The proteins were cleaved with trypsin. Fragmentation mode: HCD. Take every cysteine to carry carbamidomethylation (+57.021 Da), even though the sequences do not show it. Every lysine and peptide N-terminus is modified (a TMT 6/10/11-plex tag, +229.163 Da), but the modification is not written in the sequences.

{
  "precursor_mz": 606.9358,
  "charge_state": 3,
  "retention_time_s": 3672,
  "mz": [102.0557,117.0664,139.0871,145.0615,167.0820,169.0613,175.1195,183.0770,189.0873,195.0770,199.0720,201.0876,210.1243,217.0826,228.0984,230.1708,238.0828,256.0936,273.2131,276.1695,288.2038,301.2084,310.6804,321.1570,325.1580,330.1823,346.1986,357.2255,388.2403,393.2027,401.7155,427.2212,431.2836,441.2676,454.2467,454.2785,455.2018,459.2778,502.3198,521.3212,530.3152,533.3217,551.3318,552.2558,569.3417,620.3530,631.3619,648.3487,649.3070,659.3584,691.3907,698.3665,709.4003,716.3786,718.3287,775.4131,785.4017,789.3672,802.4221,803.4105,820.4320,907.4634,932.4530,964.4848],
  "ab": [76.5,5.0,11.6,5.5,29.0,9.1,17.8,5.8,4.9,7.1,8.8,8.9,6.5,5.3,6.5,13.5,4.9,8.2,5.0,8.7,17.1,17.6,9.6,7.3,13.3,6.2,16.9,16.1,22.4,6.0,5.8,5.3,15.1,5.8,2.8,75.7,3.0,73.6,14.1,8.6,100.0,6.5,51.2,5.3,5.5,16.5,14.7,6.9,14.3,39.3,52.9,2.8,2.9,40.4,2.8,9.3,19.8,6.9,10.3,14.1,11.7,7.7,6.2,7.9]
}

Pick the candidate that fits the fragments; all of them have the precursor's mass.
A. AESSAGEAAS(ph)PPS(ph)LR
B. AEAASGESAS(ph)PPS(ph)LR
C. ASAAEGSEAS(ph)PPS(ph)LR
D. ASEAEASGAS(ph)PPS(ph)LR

Choose C, ASAAEGSEAS(ph)PPS(ph)LR. The b and y ions that match come to 8 for A, 10 for B, 14 for C and 9 for D.

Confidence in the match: confident, 99%
Ions assigned: y1 at 175.1195 | y2 at 288.2038 | y3 at 455.2018 | y4 at 552.2558 | y5 at 649.3070 | y5^2 at 325.1580 | b1 at 301.2084 | b2 at 388.2403 | b3 at 459.2778 | b4 at 530.3152 | b5 at 659.3584 | b6 at 716.3786 | b7 at 803.4105 | b8 at 932.4530 | y3-H3PO4 at 357.2255 | y4-H3PO4 at 454.2785 | y5-H3PO4 at 551.3318 | y5-H3PO4^2 at 276.1695 | y6-H3PO4 at 718.3287 | y7-H3PO4 at 789.3672 | b3-H2O at 441.2676 | b6-H2O at 698.3665 | b7-H2O at 785.4017 | a1 at 273.2131 | a3 at 431.2836 | a4 at 502.3198 | a5 at 631.3619 | a7 at 775.4131 | internal-GS-CO at 117.0664 | internal-GS at 145.0615 | internal-AE-H2O at 183.0770 | internal-SE-CO at 189.0873 | internal-SE-H2O at 199.0720 | internal-AE at 201.0876 | internal-SE at 217.0826 | immonium E at 102.0557 | tag ion at 230.1708